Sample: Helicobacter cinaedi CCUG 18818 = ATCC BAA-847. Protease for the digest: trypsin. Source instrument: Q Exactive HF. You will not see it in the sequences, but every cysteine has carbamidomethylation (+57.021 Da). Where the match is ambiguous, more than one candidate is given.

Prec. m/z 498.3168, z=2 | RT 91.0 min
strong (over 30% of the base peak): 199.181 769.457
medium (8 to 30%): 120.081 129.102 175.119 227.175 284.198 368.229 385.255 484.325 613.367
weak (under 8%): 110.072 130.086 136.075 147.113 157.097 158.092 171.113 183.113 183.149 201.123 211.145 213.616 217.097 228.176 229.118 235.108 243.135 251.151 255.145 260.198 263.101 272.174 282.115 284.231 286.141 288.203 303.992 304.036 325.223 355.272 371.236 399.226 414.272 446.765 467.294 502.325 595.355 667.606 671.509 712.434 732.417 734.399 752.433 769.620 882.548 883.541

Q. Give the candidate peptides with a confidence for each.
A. LIGVEVPLR
Certainty: high

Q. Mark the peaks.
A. 175.12 y1, 288.20 y2, 385.26 y3, 484.33 y4, 613.37 y5, 712.43 y6, 769.46 y7, 882.55 y8, 227.18 b2, 284.20 b3, 158.09 y1-NH3, 368.23 y3-NH3, 467.29 y4-NH3, 595.36 y5-H2O, 752.43 y7-NH3, 199.18 a2, 129.10 GV-CO internal, 157.10 GV internal, 171.11 IG internal, 183.15 PL-CO internal, 201.12 VE-CO internal, 211.15 PL internal, 229.12 VE internal, 286.14 GVE internal, 399.23 IGVE internal

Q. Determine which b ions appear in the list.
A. b2 and b3.

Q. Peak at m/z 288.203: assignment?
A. Ion y2 is the peak at m/z 288.203: the last 2 residues (LR), charge 1+.

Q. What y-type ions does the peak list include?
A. y1, y2, y3, y4, y5, y6, y7 and y8.